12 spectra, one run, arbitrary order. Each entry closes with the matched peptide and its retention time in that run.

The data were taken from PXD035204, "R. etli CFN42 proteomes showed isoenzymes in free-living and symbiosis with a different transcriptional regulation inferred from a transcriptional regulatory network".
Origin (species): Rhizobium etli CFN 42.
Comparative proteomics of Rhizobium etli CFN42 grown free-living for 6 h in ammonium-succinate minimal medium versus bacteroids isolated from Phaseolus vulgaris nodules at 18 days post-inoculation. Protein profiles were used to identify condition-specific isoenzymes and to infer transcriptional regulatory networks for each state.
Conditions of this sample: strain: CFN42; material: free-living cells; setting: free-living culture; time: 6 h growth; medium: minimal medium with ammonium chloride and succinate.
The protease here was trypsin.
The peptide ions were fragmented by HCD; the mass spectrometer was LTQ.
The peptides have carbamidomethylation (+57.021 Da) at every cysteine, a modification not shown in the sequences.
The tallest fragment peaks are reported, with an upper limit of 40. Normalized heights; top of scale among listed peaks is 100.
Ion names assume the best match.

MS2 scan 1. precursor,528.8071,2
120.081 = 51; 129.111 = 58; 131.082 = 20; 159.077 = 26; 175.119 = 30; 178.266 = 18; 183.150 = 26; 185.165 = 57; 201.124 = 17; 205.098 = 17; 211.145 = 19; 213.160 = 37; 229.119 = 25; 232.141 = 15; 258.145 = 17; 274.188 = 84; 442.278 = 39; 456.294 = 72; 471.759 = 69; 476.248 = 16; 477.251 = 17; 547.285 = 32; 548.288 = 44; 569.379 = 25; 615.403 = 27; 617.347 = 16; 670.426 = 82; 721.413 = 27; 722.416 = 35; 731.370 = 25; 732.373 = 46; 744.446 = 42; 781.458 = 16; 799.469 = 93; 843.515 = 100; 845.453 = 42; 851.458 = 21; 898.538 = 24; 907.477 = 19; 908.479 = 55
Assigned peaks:
ion	m/z
a2	131.082
b2	159.077
y1	175.119
b3	258.145
y4	456.294
y5	569.379
y6	670.426
y7-18	781.458
y7	799.469
y8	898.538
Candidate: SAVETLPLAR - secure
tR = 87.6 min

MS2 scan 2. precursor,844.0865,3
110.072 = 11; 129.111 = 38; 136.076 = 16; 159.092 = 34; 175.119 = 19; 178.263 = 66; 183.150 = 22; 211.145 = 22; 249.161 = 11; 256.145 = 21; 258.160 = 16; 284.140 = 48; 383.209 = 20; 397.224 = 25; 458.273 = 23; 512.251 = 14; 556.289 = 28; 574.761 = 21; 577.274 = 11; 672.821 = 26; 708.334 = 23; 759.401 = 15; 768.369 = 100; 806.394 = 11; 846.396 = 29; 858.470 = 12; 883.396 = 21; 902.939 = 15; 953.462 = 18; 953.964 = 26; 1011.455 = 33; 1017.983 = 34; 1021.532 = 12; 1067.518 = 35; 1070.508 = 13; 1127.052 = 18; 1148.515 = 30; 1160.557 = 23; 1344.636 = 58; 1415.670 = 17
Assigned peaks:
ion	m/z
immonium H	110.072
immonium Y	136.076
immonium W	159.092
y1	175.119
a2	183.150
b2	211.145
internal-PW-28	256.145
internal-PW	284.140
internal-PWV	383.209
b3	397.224
internal-PWVE	512.251
y4	556.289
y9^2	574.761
internal-PVHQD	577.274
y11^2	672.821
y12^2	708.334
y6	768.369
y20^3	806.394
y14^2	846.396
y7	883.396
y15^2	902.939
y16^2	953.462
y16^2 iso1	953.964
y8	1011.455
y17^2	1017.983
y18^2	1067.518
y9	1148.515
y19^2	1160.557
y11	1344.636
y12	1415.670
Candidate: LPWVETIFEAPVHQDPDFYAR - secure
tR = 171.5 min

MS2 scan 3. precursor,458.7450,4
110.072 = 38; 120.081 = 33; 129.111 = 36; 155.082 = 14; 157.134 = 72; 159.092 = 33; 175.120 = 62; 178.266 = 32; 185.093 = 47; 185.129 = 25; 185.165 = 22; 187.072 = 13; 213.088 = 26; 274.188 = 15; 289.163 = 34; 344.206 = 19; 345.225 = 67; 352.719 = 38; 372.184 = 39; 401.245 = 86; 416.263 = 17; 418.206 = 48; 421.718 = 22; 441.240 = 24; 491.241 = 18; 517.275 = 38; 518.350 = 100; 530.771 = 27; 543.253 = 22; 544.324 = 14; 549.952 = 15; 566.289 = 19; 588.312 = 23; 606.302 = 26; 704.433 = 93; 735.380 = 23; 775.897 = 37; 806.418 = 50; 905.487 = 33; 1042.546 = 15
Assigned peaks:
ion	m/z
immonium H	110.072
immonium F	120.081
a2	157.134
y1	175.120
b2	185.129
y2	289.163
y3	418.206
y4	517.275
y16^3	549.952
y5	588.312
y6	735.380
y15^2	775.897
y7	806.418
y8	905.487
y9	1042.546
Candidate: ALPGAGSVHHVAFAVENR - secure
tR = 80.1 min

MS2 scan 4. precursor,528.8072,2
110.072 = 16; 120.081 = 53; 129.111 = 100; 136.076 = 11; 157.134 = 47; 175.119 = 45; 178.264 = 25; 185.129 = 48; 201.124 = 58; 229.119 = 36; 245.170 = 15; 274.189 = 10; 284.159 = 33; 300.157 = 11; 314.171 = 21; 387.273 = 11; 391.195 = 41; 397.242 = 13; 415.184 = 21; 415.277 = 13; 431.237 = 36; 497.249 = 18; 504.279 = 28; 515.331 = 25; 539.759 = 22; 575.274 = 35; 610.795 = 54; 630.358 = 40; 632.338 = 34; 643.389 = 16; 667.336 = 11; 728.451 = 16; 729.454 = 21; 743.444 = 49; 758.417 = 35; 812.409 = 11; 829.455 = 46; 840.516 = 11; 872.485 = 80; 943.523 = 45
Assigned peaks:
ion	m/z
a2	157.134
y1	175.119
b2	185.129
y2	274.189
b3	314.171
y3	387.273
y4	515.331
y5	630.358
y6	743.444
y7	872.485
y8	943.523
Candidate: LAELDQLVR - secure
Probably mixed in: QRPDPAFHEAALFGAISER (4+), giving y3 391.195, b4 497.249, y4 504.279, y6 632.338, b7 812.409
tR = 114.7 min

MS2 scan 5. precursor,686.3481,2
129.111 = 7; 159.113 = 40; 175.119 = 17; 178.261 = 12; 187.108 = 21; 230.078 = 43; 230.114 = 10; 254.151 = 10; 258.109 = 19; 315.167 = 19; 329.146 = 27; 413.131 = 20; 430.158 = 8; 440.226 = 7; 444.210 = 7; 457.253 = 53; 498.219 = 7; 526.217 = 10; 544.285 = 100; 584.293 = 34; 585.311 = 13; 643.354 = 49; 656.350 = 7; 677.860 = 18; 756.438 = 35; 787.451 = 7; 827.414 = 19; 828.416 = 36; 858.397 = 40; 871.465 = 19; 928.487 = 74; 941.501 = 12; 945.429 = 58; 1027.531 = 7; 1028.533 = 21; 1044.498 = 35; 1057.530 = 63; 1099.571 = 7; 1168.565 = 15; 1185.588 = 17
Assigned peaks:
ion	m/z
a2	159.113
y1	175.119
b2	187.108
internal-QE-28	230.114
internal-QE	258.109
b3	315.167
internal-QEGD	430.158
y4-17	440.226
b4	444.210
y4	457.253
y5	544.285
y11-18^2	584.293
y6	643.354
y7	756.438
b8	828.416
y8	871.465
y9	928.487
y10	1057.530
y11-17	1168.565
y11	1185.588
Candidate: SVQEGDLVSPGQR - secure
Probably mixed in: LSAASLGNAPQGQR (2+), giving y5 585.311, y6 656.350, y8 827.414, y10 1027.531
tR = 61.8 min

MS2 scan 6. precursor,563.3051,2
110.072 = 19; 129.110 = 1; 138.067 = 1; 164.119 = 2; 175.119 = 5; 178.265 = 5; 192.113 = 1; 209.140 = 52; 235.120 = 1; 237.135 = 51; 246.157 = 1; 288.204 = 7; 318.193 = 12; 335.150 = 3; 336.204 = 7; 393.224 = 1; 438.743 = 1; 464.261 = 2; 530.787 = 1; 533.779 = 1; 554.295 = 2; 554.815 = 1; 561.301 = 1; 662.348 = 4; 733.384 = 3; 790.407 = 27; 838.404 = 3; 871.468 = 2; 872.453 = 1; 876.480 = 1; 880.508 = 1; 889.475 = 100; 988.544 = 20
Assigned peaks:
ion	m/z
immonium H	110.072
y1	175.119
a2	209.140
b2	237.135
y2	288.204
b3-18	318.193
b3	336.204
b4	393.224
b5	464.261
parent-18^2	554.295
y5	561.301
y6	662.348
y7	733.384
y8	790.407
b9	838.404
y9-18	871.468
y9-17	872.453
y9	889.475
y10	988.544
Candidate: HVVGATSGELR - secure
tR = 36.6 min

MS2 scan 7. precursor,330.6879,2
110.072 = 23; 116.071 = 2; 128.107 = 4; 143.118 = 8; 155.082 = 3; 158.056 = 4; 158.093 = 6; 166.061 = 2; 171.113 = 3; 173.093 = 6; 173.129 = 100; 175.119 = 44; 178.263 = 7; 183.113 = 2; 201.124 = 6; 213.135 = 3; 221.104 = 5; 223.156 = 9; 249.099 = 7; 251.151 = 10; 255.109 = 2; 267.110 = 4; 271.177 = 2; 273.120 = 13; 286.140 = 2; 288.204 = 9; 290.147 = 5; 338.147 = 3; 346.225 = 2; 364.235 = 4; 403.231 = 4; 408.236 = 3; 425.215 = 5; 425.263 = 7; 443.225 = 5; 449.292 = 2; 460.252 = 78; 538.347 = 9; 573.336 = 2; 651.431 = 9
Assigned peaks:
ion	m/z
internal-LG-28	143.118
internal-LG	171.113
a2	173.129
b2-18	183.113
b2	201.124
y4	403.231
b5-18	425.215
b5	443.225
y5	460.252
y6	573.336
Candidate: SLGQGAK - probable
tR = 42.4 min

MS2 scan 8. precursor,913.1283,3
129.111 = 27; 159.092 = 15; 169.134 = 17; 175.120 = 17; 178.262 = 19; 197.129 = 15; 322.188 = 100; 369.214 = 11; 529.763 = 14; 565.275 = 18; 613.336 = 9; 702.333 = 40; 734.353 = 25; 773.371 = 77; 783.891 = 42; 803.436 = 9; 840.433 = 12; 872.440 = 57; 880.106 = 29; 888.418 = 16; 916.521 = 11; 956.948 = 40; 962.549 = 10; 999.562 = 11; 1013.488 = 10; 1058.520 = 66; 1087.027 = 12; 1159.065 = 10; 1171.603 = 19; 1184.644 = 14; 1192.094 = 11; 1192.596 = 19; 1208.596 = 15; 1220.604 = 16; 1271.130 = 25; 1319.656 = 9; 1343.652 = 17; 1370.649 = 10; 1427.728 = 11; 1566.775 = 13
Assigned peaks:
ion	m/z
immonium W	159.092
a2	169.134
y1	175.120
b2	197.129
y2	322.188
internal-TGPI	369.214
y8^2	529.763
y4	565.275
internal-PTGPIF	613.336
y5	702.333
y6	773.371
b16^2	783.891
b17^2	840.433
y7	872.440
y24^3	880.106
y16^2	888.418
y17^2	956.948
b9	962.549
y18^2	1013.488
y8	1058.520
y19^2	1087.027
y9	1171.603
y21^2	1192.094
y21^2 iso1	1192.596
b23^2	1208.596
y22^2	1220.604
y23^2	1271.130
y24^2	1319.656
y11	1343.652
b16	1566.775
Candidate: VPTGPIFIHGGGNFGDIWVAHQDFR - secure
tR = 152.6 min

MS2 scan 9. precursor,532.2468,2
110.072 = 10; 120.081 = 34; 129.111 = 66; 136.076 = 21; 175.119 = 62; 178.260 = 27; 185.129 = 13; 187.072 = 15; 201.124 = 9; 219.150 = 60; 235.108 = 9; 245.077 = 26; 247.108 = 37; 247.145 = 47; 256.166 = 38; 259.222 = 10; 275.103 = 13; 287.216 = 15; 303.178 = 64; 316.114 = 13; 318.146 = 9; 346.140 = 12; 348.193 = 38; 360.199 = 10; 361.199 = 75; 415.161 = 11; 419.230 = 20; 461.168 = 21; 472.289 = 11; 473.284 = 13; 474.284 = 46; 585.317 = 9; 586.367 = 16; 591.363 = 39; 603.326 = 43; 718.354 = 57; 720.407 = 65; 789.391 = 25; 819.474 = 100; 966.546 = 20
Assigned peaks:
ion	m/z
immonium Y	136.076
y1	175.119
a2	247.108
b2	275.103
internal-ADE	316.114
a3	318.146
b3	346.140
y2	361.199
b4	461.168
y3	474.284
y4-18	585.317
y4	603.326
y5	718.354
y6	789.391
Candidate: (pyro)-QYADEIWR - secure
tR = 140.2 min

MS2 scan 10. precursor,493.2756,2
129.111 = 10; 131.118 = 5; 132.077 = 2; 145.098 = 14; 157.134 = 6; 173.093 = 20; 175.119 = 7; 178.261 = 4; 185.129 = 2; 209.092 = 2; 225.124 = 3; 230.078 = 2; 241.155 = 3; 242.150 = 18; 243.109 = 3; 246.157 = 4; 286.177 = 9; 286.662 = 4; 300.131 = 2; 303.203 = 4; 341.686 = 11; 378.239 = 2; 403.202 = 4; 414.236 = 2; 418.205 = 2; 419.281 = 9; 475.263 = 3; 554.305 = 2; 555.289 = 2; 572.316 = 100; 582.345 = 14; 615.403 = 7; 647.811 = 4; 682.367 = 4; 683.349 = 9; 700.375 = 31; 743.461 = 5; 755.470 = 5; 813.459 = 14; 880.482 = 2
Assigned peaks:
ion	m/z
a2	145.098
internal-AI-28	157.134
b2	173.093
y1	175.119
internal-AI	185.129
internal-IQ	242.150
b3	286.177
y5^2	286.662
y6-18^2	341.686
b4	414.236
y4	475.263
y5-18	554.305
y5-17	555.289
y5	572.316
y6-18	682.367
y6-17	683.349
y6	700.375
y7	813.459
Candidate: TAIQPSNVR - secure
tR = 39.1 min

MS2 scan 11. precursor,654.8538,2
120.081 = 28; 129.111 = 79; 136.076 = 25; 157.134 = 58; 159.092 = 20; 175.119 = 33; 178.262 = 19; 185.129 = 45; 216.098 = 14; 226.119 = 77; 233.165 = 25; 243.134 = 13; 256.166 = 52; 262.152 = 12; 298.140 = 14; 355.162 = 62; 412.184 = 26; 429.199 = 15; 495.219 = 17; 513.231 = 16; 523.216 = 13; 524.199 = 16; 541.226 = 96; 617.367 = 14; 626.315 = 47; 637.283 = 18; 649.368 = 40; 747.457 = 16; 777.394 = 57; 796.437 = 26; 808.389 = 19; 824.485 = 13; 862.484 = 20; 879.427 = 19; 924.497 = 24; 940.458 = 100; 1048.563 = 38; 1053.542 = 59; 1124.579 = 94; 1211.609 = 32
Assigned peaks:
ion	m/z
immonium Y	136.076
a2	157.134
y1	175.119
b2	185.129
b3	256.166
y2	262.152
y5	617.367
y6	777.394
y7	940.458
y8	1053.542
y9	1124.579
Candidate: AIALYCELISR - secure
tR = 147.4 min

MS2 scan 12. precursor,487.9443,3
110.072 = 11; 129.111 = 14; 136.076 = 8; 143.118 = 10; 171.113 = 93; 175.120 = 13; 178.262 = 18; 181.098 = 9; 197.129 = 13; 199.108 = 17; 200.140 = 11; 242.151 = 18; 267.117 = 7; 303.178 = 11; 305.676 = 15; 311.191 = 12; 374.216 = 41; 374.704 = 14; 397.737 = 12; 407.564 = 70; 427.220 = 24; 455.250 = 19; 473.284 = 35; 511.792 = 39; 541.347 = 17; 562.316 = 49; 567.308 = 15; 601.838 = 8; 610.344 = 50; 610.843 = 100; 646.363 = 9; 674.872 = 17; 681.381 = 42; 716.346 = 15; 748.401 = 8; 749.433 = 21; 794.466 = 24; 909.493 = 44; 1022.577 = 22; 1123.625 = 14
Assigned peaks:
ion	m/z
immonium H	110.072
a2	143.118
b2	171.113
y1	175.120
internal-PT-18	181.098
internal-PT	199.108
b3	242.151
y3	303.178
y6^2	305.676
y4	374.216
y8^2	397.737
y12^3	407.564
internal-PTLD	427.220
y9^2	455.250
y5	473.284
y10^2	511.792
y11^2	562.316
y12-18^2	601.838
y6	610.344
y12^2	610.843
y13^2	646.363
y14^2	674.872
y7	681.381
y8	794.466
y9	909.493
y10	1022.577
y11	1123.625
Candidate: LGAPTLDLAHVAAGR - secure
tR = 111.8 min